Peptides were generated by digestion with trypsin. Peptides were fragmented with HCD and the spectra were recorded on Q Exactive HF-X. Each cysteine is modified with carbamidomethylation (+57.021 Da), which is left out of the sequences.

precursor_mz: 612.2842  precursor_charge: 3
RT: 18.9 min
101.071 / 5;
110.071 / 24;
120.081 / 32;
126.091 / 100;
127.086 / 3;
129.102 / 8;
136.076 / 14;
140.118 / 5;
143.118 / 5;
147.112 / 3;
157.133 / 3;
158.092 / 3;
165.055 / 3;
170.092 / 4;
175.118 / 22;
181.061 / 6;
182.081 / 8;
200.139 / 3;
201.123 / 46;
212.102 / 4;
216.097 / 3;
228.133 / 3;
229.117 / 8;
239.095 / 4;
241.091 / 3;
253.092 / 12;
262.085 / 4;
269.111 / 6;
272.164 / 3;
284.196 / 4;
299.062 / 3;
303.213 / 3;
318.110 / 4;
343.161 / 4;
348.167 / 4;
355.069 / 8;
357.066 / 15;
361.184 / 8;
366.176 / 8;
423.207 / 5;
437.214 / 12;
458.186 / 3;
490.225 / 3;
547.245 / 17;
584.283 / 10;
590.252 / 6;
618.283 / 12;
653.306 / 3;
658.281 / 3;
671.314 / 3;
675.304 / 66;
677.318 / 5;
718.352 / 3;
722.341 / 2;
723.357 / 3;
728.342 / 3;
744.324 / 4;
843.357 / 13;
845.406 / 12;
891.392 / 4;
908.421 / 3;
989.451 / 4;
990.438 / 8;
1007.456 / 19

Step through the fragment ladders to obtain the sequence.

With a charge of 3+, the precursor at m/z 612.2842 amounts to 1833.831 Da as a neutral molecule.

Reading from the C-terminal end, the y series starts at water plus a proton (19.018):
y1 175.118: +156.100 = R
y? 361.184: +186.066 = a gap that could be W, or A + D, or E + G
y? 490.225: +129.041 = E
y? 547.245: +57.020 = G
y? 618.283: +71.038 = A
y? 675.304: +57.021 = G
y? 845.406: +170.102 = a gap that could be A + V, or G + L/I
From the final y ion to the whole peptide (MH+): 989.43 = a gap (residues unknown)

Take a proton (1.007) as the start and read the b series from the N-terminus:
b2 253.092: +252.085 = a gap that could be D + H
b3 366.176: +113.084 = L/I
b4 437.214: +71.038 = A
b5 584.283: +147.069 = F
b6 671.314: +87.031 = S
b7 728.342: +57.028 = G
b8 843.357: +115.015 = D
b9 990.438: +147.081 = F

So far the sequence reads <252.085>LAFSGDF<170.102>GAGE<186.066>R, with masses in place of the unread parts. Leu and Ile weigh the same, so both are written L.

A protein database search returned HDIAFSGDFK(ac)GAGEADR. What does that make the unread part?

- HD: calculated 252.086, observed 252.085
- K(ac): calculated 170.106, observed 170.102
- AD: calculated 186.064, observed 186.066
Total: 1833.828 Da calculated, 1833.831 Da from the precursor.

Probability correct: 0.99
Peaks accounted for:
ion	m/z
Imm-H	110.07
Imm-F	120.08
Imm-K(ac)-NH3	126.09
Imm-K(ac)	143.12
y1-NH3	158.09
y1	175.12
K(ac)G-CO internal	200.14
DI-CO internal	201.12
K(ac)G internal	228.13
DI internal	229.12
b2	253.09
b3-H2O	348.17
y3	361.18
b3	366.18
y8++	423.21
b4	437.21
y4	490.23
y5	547.25
b5	584.28
y6	618.28
b6-H2O	653.31
y7-NH3	658.28
b6	671.31
y7	675.30
b7	728.34
b8	843.36
y8	845.41
b9	990.44